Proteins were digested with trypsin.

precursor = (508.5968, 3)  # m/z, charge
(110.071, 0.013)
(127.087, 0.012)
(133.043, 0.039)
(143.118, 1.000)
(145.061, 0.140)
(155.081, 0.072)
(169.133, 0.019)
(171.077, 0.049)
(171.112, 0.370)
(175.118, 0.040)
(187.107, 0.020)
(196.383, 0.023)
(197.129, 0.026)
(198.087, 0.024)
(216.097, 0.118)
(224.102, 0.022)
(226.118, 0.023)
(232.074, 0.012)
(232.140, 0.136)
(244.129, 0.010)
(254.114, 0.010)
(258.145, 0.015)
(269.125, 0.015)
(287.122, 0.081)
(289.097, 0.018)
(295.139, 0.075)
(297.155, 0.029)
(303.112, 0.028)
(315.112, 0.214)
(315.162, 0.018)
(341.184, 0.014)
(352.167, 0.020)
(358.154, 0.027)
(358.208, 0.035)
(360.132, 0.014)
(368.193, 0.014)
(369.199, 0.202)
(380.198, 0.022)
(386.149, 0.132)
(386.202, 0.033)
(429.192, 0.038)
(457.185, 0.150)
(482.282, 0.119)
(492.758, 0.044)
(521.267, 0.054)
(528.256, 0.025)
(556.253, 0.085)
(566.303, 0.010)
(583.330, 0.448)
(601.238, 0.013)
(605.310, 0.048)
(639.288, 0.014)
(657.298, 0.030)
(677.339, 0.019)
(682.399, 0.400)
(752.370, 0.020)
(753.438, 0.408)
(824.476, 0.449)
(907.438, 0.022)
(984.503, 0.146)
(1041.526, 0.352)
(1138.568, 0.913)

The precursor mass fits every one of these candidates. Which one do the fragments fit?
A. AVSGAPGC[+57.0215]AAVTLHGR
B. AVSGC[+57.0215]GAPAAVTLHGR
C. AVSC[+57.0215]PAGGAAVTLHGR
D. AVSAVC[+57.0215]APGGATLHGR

Selected: A, AVSGAPGC[+57.0215]AAVTLHGR.

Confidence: very strong, 99%
Peak annotations: Imm-H = 110.071; int. PG-CO = 127.087; Imm-C(cam) = 133.043; a2+ = 143.118; int. SG = 145.061; int. PG = 155.081; b2+ = 171.112; y1+ = 175.118; int. VS = 187.107; int. SGA-H2O = 198.087; int. SGA = 216.097; int. GAP = 226.118; int. C[+57.0215]A = 232.074; y2+ = 232.140; int. VSG = 244.129; b3+ = 258.145; int. GC[+57.0215]A = 289.097; b4-H2O+ = 297.155; int. C[+57.0215]AA = 303.112; int. PGC[+57.0215] = 315.112; b4+ = 315.162; y3-NH3+ = 352.167; a5+ = 358.208; int. GC[+57.0215]AA = 360.132; b5-H2O+ = 368.193; y3+ = 369.199; int. APGC[+57.0215] = 386.149; b5+ = 386.202; int. PGC[+57.0215]AA = 457.185; y4+ = 482.282; y9++ = 492.758; y10++ = 521.267; int. PGC[+57.0215]AAV = 556.253; y5-NH3+ = 566.303; y5+ = 583.330; y12++ = 605.310; y14++ = 677.339; y6+ = 682.399; y7+ = 753.438; y8+ = 824.476; y9+ = 984.503; y10+ = 1041.526; y11+ = 1138.568